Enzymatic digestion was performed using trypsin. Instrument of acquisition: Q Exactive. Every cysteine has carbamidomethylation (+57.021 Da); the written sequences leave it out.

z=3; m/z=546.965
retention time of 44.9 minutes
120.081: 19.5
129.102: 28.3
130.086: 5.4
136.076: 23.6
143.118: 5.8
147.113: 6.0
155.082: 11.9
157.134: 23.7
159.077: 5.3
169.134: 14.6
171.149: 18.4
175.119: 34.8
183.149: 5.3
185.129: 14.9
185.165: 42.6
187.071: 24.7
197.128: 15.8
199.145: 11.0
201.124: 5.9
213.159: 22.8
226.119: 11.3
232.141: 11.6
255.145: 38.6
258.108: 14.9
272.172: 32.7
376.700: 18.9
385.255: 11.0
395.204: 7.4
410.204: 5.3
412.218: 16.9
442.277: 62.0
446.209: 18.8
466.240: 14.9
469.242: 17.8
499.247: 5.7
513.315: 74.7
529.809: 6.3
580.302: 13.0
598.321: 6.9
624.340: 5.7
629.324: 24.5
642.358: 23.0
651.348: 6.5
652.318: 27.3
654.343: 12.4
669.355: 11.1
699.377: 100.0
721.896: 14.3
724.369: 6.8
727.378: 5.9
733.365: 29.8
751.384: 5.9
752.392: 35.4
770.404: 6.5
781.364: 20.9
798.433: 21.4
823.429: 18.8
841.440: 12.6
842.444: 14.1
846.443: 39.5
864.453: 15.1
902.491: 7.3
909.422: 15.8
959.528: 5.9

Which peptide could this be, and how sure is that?
VPAGTTAATAVGEAGLPR - 99%

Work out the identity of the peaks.
175.119: y1, 272.172: y2, 385.255: y3, 442.277: y4, 513.315: y5, 642.358: y6, 699.377: y7, 197.128: b2, 598.321: b7, 669.355: b8, 770.404: b9, 841.440: b10, 255.145: y2-NH3, 624.340: y6-H2O, 580.302: b7-H2O, 651.348: b8-H2O, 752.392: b9-H2O, 823.429: b10-H2O, 169.134: a2, 159.077: GT internal, 187.071: GE internal, 226.119: PAG internal, 258.108: GEA internal, 499.247: PAGTTA internal